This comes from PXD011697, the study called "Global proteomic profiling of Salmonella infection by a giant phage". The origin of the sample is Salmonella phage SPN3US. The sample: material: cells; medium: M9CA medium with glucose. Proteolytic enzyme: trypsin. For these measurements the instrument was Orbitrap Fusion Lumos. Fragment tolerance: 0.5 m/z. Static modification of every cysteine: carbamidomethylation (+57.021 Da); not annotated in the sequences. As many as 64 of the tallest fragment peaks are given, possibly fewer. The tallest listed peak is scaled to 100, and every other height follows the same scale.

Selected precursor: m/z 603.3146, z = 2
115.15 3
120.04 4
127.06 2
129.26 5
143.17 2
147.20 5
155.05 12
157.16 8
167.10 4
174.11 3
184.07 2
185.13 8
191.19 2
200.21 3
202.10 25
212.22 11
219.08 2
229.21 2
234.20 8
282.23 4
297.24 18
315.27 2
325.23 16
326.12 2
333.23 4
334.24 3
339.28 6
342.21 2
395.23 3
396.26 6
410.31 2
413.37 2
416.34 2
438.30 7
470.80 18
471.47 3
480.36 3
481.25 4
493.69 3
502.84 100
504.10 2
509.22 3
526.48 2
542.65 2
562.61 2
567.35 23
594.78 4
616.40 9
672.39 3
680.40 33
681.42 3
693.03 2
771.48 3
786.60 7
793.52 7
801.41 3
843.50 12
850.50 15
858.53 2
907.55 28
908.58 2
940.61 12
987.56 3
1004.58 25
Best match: SNPGGIISM(+15.99)VSK [99%]
Modifications: oxidation on M9; Monoisotopic mass: 1204.6122 Da; Share of listed intensity explained: 60%
Peak labels: 147.20: y1; 174.11: a2; 184.07: b2-H2O; 185.13: b2-NH3; 202.10: b2; 234.20: y2; 282.23: b3-NH3; 315.27: y3-H2O; 333.23: y3; 339.28: b4-NH3; 395.23: b5-H2O; 396.26: b5-NH3; 480.36: y4; 502.84: y10(2+); 509.22: b6-NH3; 567.35: y5; 680.40: y6; 681.42: y6 iso1; 793.52: y7; 850.50: y8; 907.55: y9; 908.58: y9 iso1; 987.56: y10-NH3; 1004.58: y10